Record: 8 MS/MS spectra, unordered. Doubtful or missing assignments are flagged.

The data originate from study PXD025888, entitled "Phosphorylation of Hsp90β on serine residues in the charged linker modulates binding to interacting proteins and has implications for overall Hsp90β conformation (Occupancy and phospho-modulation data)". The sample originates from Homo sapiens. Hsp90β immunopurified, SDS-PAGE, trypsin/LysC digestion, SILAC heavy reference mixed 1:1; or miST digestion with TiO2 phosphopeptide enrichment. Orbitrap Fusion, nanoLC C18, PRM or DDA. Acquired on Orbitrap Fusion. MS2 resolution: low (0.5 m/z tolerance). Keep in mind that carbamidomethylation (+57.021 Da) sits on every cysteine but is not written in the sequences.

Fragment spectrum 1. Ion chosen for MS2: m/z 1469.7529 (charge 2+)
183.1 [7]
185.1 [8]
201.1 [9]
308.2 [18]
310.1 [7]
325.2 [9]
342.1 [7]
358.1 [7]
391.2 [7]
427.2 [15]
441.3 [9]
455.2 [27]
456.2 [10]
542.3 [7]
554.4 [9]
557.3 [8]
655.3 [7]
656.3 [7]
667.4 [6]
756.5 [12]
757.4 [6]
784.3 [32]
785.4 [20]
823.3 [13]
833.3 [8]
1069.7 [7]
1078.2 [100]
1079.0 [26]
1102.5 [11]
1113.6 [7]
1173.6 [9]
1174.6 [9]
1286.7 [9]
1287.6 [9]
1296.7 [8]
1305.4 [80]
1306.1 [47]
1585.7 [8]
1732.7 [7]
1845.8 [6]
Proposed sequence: unidentified

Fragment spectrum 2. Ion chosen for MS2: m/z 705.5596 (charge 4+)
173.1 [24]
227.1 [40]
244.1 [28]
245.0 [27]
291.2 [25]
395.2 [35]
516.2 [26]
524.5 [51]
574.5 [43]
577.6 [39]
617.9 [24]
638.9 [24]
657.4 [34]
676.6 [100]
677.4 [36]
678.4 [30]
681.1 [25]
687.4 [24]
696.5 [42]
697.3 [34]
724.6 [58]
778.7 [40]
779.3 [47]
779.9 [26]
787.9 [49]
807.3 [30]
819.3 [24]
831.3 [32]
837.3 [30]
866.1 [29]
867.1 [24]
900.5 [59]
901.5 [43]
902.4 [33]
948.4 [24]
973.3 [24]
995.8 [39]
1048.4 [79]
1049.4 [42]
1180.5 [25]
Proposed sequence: EEK[+8.0142]ESEDK[+8.0142]PEIEDVGS[+79.9663]DEEEEK[+8.0142]K[+8.0142] 98%
Assigned peaks:
173.1 [24] ?
227.1 [40] ?
244.1 [28] ?
245.0 [27] ?
291.2 [25] y2
395.2 [35] b3
516.2 [26] ?
524.5 [51] ?
574.5 [43] ?
577.6 [39] ?
617.9 [24] ?
638.9 [24] ?
657.4 [34] ?
676.6 [100] ?
677.4 [36] ?
678.4 [30] ?
681.1 [25] ?
687.4 [24] ?
696.5 [42] y12-98^2
697.3 [34] ?
724.6 [58] ?
778.7 [40] ?
779.3 [47] ?
779.9 [26] ?
787.9 [49] b13^2
807.3 [30] y6
819.3 [24] ?
831.3 [32] ?
837.3 [30] b7-18 or b14^2
866.1 [29] b15^2 or y15-98^2
867.1 [24] ?
900.5 [59] b16-98^2
901.5 [43] ?
902.4 [33] ?
948.4 [24] ?
973.3 [24] b8-18
995.8 [39] ?
1048.4 [79] y9-98
1049.4 [42] y9-98 iso1
1180.5 [25] ?

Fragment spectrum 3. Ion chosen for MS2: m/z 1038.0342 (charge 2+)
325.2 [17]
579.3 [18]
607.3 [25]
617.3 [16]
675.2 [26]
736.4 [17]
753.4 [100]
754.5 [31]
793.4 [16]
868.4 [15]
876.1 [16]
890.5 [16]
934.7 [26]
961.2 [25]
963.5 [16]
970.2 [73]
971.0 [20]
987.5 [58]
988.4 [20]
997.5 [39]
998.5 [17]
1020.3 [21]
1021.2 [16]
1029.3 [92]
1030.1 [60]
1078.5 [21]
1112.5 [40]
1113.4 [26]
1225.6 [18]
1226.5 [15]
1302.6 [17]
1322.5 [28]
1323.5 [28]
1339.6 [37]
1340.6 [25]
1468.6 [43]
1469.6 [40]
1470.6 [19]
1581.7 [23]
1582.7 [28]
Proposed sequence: K[+8.0142]AGTQIENIDEDFR[+10.0083]DGLK[+8.0142] 99%
Assigned peaks:
325.2 [17] y3
579.3 [18] a6
607.3 [25] b6
617.3 [16] ?
675.2 [26] ?
736.4 [17] b7
753.4 [100] y6
754.5 [31] y6 iso1
793.4 [16] ?
868.4 [15] y7
876.1 [16] b15^2
890.5 [16] ?
934.7 [26] y16^2
961.2 [25] b17^2 or y17-18^2
963.5 [16] b9
970.2 [73] y17^2
971.0 [20] ?
987.5 [58] ?
988.4 [20] ?
997.5 [39] y8
998.5 [17] y8 iso1
1020.3 [21] ?
1021.2 [16] ?
1029.3 [92] precursor-18^2
1030.1 [60] ?
1078.5 [21] b10
1112.5 [40] y9
1113.4 [26] y9 iso1
1225.6 [18] y10
1226.5 [15] y10 iso1
1302.6 [17] ?
1322.5 [28] b12
1323.5 [28] b12 iso1
1339.6 [37] y11
1340.6 [25] y11 iso1
1468.6 [43] y12
1469.6 [40] ?
1470.6 [19] ?
1581.7 [23] y13
1582.7 [28] y13 iso1

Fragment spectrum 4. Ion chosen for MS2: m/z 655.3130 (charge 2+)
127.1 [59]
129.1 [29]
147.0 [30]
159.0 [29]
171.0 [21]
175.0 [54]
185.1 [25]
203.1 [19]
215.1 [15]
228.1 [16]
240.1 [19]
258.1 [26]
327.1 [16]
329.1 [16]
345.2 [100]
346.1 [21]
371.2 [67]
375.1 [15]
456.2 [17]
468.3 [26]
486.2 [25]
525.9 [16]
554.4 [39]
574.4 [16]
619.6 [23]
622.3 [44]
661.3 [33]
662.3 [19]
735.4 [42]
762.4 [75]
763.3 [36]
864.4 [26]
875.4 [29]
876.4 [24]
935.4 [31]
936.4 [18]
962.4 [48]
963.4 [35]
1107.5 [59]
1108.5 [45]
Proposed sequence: AMGDAEIK[+8.0142]DGER[+10.0083] 99%
Assigned peaks:
127.1 [59] ?
129.1 [29] ?
147.0 [30] ?
159.0 [29] ?
171.0 [21] ?
175.0 [54] a2
185.1 [25] y1 or b2-18
203.1 [19] b2
215.1 [15] ?
228.1 [16] ?
240.1 [19] ?
258.1 [26] ?
327.1 [16] ?
329.1 [16] ?
345.2 [100] ?
346.1 [21] ?
371.2 [67] y3
375.1 [15] b4
456.2 [17] ?
468.3 [26] y8^2
486.2 [25] y4
525.9 [16] y9^2
554.4 [39] y10^2
574.4 [16] ?
619.6 [23] ?
622.3 [44] y5
661.3 [33] ?
662.3 [19] ?
735.4 [42] y6
762.4 [75] ?
763.3 [36] ?
864.4 [26] y7
875.4 [29] ?
876.4 [24] ?
935.4 [31] y8
936.4 [18] y8 iso1
962.4 [48] ?
963.4 [35] ?
1107.5 [59] y10
1108.5 [45] y10 iso1

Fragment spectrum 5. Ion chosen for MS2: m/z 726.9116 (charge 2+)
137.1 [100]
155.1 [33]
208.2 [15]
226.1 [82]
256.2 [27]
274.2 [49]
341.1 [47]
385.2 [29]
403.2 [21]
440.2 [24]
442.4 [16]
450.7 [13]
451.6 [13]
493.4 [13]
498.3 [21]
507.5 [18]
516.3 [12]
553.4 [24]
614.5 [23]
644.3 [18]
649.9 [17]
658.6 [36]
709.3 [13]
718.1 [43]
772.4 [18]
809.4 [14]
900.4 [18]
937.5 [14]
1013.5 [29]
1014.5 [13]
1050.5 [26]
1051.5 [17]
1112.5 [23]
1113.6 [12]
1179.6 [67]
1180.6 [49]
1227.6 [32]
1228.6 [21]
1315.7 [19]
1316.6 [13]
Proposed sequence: HK[+8.0142]ELQQQLVDAK[+8.0142] 99%
Assigned peaks:
137.1 [100] y1-18
155.1 [33] y1
208.2 [15] y2-18
226.1 [82] y2
256.2 [27] b2-18
274.2 [49] b2
341.1 [47] y3
385.2 [29] b3-18
403.2 [21] b3
440.2 [24] y4
442.4 [16] ?
450.7 [13] b7^2
451.6 [13] ?
493.4 [13] ?
498.3 [21] b4-18
507.5 [18] b8^2
516.3 [12] b4
553.4 [24] y5
614.5 [23] b10^2
644.3 [18] b5
649.9 [17] ?
658.6 [36] y11^2
709.3 [13] ?
718.1 [43] precursor-18^2
772.4 [18] b6
809.4 [14] y7
900.4 [18] b7
937.5 [14] y8
1013.5 [29] b8
1014.5 [13] b8 iso1
1050.5 [26] y9
1051.5 [17] y9 iso1
1112.5 [23] b9
1113.6 [12] b9 iso1
1179.6 [67] y10
1180.6 [49] y10 iso1
1227.6 [32] b10
1228.6 [21] b10 iso1
1315.7 [19] y11
1316.6 [13] y11 iso1

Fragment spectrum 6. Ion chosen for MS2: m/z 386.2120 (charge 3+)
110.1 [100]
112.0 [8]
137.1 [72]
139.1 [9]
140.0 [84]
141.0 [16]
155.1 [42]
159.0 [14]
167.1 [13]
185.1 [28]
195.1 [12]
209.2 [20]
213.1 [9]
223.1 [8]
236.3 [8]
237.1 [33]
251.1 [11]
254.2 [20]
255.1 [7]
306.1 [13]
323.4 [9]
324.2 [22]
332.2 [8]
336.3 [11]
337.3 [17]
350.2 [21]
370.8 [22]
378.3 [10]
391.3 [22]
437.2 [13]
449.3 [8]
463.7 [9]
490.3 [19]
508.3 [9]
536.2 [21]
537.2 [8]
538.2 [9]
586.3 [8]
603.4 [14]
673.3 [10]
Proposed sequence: ETGEHLVHVK[+8.0142] 99%
Assigned peaks:
110.1 [100] immonium H
112.0 [8] ?
137.1 [72] y1-18
139.1 [9] ?
140.0 [84] ?
141.0 [16] ?
155.1 [42] y1
159.0 [14] ?
167.1 [13] ?
185.1 [28] ?
195.1 [12] ?
209.2 [20] ?
213.1 [9] b2-18
223.1 [8] ?
236.3 [8] y2-18
237.1 [33] y2-17
251.1 [11] ?
254.2 [20] y2
255.1 [7] ?
306.1 [13] ?
323.4 [9] ?
324.2 [22] ?
332.2 [8] ?
336.3 [11] ?
337.3 [17] ?
350.2 [21] ?
370.8 [22] y6^2
378.3 [10] ?
391.3 [22] y3
437.2 [13] ?
449.3 [8] ?
463.7 [9] y8^2
490.3 [19] y4
508.3 [9] ?
536.2 [21] b5-18
537.2 [8] b5-18 iso1
538.2 [9] ?
586.3 [8] y5-17
603.4 [14] y5
673.3 [10] ?

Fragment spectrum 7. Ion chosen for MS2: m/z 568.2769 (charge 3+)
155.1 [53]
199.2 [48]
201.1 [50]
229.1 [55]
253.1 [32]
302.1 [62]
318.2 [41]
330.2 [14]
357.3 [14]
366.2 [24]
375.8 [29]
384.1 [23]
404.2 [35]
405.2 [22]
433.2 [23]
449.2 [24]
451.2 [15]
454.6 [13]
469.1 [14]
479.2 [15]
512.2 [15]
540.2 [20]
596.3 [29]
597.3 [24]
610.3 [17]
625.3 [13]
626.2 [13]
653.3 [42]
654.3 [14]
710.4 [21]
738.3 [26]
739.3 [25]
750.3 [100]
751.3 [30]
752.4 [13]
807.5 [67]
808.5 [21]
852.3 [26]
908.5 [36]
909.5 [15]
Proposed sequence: LLDHMQNTPGFMYK[+8.0142] 99%
Assigned peaks:
155.1 [53] y1
199.2 [48] a2
201.1 [50] ?
229.1 [55] ?
253.1 [32] ?
302.1 [62] ?
318.2 [41] y2
330.2 [14] ?
357.3 [14] ?
366.2 [24] ?
375.8 [29] y6^2
384.1 [23] ?
404.2 [35] ?
405.2 [22] ?
433.2 [23] ?
449.2 [24] y3
451.2 [15] a4
454.6 [13] y11^3
469.1 [14] ?
479.2 [15] b4
512.2 [15] ?
540.2 [20] ?
596.3 [29] y4
597.3 [24] ?
610.3 [17] b5
625.3 [13] ?
626.2 [13] ?
653.3 [42] y5
654.3 [14] y5 iso1
710.4 [21] a6
738.3 [26] b6
739.3 [25] ?
750.3 [100] y6
751.3 [30] y6 iso1
752.4 [13] ?
807.5 [67] ?
808.5 [21] ?
852.3 [26] b7
908.5 [36] ?
909.5 [15] ?

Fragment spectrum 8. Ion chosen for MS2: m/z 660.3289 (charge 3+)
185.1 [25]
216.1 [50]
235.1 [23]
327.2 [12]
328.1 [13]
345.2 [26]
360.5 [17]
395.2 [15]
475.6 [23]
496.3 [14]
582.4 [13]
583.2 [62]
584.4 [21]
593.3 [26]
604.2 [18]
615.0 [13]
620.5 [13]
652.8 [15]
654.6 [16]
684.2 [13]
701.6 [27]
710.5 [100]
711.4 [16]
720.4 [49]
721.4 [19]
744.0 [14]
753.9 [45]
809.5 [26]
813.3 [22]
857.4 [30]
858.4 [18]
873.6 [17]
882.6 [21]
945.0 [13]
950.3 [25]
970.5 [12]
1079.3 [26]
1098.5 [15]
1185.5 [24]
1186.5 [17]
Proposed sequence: TNEQSPHSQIHHSTPIR[+10.0083] 99%
Assigned peaks:
185.1 [25] y1
216.1 [50] b2
235.1 [23] ?
327.2 [12] b3-18
328.1 [13] b3-17
345.2 [26] b3
360.5 [17] ?
395.2 [15] y3
475.6 [23] ?
496.3 [14] y4
582.4 [13] ?
583.2 [62] y5
584.4 [21] y5 iso1
593.3 [26] y10^2
604.2 [18] ?
615.0 [13] ?
620.5 [13] ?
652.8 [15] y11-18^2
654.6 [16] precursor-18^3
684.2 [13] ?
701.6 [27] y12-18^2
710.5 [100] y12^2
711.4 [16] ?
720.4 [49] y6
721.4 [19] y6 iso1
744.0 [14] ?
753.9 [45] y13^2
809.5 [26] ?
813.3 [22] ?
857.4 [30] y7
858.4 [18] y7 iso1
873.6 [17] y15-18^2
882.6 [21] y15^2
945.0 [13] ?
950.3 [25] ?
970.5 [12] y8
1079.3 [26] ?
1098.5 [15] y9
1185.5 [24] y10
1186.5 [17] y10 iso1